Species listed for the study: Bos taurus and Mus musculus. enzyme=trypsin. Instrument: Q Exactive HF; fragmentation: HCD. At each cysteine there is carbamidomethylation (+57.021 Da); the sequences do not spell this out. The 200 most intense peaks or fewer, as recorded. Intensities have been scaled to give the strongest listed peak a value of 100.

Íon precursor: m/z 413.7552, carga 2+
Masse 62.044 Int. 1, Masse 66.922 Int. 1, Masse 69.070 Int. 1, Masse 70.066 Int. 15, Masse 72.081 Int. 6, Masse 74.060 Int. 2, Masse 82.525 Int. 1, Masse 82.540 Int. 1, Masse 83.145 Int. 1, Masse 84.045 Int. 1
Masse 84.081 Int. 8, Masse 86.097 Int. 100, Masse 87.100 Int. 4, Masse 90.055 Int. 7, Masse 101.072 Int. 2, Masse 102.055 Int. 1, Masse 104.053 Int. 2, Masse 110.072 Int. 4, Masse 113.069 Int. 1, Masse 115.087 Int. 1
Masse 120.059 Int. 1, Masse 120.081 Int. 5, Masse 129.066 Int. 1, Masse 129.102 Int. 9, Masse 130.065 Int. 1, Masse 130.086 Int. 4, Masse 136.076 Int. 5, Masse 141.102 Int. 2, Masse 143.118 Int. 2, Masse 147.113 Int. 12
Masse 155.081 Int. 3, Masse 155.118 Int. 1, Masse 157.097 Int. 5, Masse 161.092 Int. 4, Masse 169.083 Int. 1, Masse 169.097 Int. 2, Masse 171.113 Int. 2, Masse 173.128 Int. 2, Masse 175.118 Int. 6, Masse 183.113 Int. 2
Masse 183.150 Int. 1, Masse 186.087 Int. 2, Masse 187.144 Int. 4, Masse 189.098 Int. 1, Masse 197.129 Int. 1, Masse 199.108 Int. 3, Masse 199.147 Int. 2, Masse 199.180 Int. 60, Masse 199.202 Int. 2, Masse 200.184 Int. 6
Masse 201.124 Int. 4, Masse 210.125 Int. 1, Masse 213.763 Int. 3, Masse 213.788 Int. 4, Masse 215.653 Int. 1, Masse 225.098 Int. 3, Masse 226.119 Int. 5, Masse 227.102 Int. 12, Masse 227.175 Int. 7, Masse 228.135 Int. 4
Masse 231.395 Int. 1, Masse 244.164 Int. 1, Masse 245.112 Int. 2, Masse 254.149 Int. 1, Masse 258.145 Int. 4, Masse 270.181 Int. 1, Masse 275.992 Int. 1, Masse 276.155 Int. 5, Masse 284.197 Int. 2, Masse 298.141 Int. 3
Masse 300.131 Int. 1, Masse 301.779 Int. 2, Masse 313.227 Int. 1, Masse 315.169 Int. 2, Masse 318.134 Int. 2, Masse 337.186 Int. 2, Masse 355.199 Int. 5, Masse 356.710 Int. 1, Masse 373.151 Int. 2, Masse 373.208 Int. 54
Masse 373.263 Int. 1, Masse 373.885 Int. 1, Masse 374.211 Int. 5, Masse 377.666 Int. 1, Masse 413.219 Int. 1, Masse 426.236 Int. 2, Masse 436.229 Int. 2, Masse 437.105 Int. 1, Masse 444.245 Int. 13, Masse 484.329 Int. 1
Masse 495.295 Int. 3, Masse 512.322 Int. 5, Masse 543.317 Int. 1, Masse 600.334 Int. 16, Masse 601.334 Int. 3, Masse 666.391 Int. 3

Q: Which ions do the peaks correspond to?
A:
mz,ion
147.113,y1
276.155,y2
373.208,y3
444.245,y4
543.317,y5
600.334,y6
227.175,b2
284.197,b3
129.102,y1-H2O
130.086,y1-NH3
258.145,y2-H2O
355.199,y3-H2O
426.236,y4-H2O
199.180,a2
141.102,internal AP-CO
143.118,internal IG-CO
157.097,internal GV
169.097,internal AP
171.113,internal IG
199.108,internal PE-CO
227.102,internal PE
228.135,internal GVA
270.181,internal IGV
298.141,internal APE
70.066,P immonium
72.081,V immonium
84.045,E-H2O immonium
84.081,K-NH3 immonium
86.097,L/I immonium
102.055,E immonium
87.100,L/I immonium M+1
200.184,a2 M+1
374.211,y3 M+1
601.334,y6 M+1

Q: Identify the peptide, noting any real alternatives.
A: LIGVAPEK (90%); LLGVAPEK (10%)
The sequence fits with Ile and with Leu.

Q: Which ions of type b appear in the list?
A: b2 and b3.

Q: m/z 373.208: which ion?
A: m/z 373.208 = y3; the last 3 residues (PEK), charge 1+.